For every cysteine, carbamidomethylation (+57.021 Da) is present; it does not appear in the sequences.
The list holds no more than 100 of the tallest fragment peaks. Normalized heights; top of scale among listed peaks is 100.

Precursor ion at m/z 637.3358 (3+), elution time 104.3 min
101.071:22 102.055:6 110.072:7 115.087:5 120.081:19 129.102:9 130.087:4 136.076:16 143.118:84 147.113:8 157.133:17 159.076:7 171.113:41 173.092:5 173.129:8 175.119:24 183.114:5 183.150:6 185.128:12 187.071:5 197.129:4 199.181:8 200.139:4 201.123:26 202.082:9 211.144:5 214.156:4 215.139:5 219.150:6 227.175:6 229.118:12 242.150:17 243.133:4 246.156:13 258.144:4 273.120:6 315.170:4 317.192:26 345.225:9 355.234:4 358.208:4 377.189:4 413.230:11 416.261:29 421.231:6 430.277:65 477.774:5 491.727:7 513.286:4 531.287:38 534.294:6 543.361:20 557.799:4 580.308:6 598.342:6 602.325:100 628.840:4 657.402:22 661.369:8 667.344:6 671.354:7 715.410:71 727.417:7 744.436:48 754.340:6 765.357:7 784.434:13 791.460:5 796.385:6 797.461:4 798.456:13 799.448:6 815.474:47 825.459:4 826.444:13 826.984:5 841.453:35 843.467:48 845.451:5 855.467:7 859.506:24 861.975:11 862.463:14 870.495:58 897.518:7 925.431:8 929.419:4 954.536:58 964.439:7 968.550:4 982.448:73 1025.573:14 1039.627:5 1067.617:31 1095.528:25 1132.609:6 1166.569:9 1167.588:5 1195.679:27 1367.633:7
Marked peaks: 175.119 (y1 +R), 246.156 (y2 +A), 317.192 (y3 +A), 430.277 (y4 +L), 543.361 (y5 +I), 657.402 (y6 +N), 744.436 (y7 +S), 815.474 (y8 +A), 841.453 (y16 2+), 229.118 (b2 +DL), 580.308 (b5 +LTH), 667.344 (b6 +S), 796.385 (b7 +E), 925.431 (b8 +E), 982.448 (b9 +G), 491.727 (b9 2+), 1095.528 (b10 +I), 1166.569 (b11 +A), 1367.633 (b13 +SN), 727.417 (y7-NH3), 797.461 (y8-H2O), 968.550 (y10-NH3), 964.439 (b9-H2O), 201.123 (a2), 242.150 (internal-GIA), 273.120 (internal-ASN), 102.055 (imm E), 110.072 (imm H)
Peptide candidates:
  DLLTHSEEGIASNILAAR, probability 99%
PTMs: none
Monoisotopic mass: 1908.9905 Da
Precursor error: -2.6 ppm
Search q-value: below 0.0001
Measured neutral mass: 1908.986 Da
Stretches of unproven order: D1-L2, L3-H5
Probably co-isolated: AVSANRLELLQIADAVAR/3 at m/z 637.37, with 171.113 (b2), 258.144 (b3), 345.225 (y3), 416.261 (y4), 531.287 (y5), 602.325 (y6), 715.410 (y7), 843.467 (y8), 954.536 (b9), 1067.617 (b10), 1195.679 (b11)

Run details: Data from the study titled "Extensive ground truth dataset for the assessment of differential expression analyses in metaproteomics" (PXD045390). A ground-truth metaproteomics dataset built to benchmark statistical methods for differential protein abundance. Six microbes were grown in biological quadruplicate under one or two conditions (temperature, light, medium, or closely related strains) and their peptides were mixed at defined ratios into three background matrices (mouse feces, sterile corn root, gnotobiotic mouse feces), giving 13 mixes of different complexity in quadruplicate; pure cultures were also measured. Digestion enzyme: trypsin. Fragmentation was carried out by HCD, with Orbitrap Exploris 480 as the instrument.